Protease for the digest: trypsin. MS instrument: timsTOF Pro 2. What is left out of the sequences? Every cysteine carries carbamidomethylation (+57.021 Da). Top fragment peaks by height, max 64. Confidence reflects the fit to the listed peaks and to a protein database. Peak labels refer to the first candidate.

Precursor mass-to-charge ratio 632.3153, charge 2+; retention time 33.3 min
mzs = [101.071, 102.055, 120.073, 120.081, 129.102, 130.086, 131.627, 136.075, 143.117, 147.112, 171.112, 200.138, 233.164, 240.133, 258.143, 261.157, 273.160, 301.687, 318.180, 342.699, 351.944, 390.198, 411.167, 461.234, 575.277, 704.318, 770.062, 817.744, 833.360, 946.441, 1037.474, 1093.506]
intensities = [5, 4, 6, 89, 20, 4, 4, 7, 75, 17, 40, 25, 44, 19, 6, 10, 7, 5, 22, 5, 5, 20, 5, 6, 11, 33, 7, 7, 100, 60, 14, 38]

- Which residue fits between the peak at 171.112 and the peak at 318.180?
  The residue matching the gap of 147.068 is phenylalanine (F), residue mass 147.068.

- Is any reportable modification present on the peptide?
  No, none to report.

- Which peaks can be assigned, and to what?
  E immonium (102.055), F immonium (120.081), y1-H2O (129.102), y1-NH3 (130.086), a2 (143.117), y1 (147.112), b2 (171.112), internal-FL-CO (233.164), y2-H2O (258.143), internal-FL (261.157), b3 (318.180), y3 (390.198), y4 (461.234), y5 (575.277), y6 (704.318), y7 (833.360), y8 (946.441), y9 (1093.506)

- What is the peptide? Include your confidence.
  AVFLEENANEK
Chance of being right: 0.99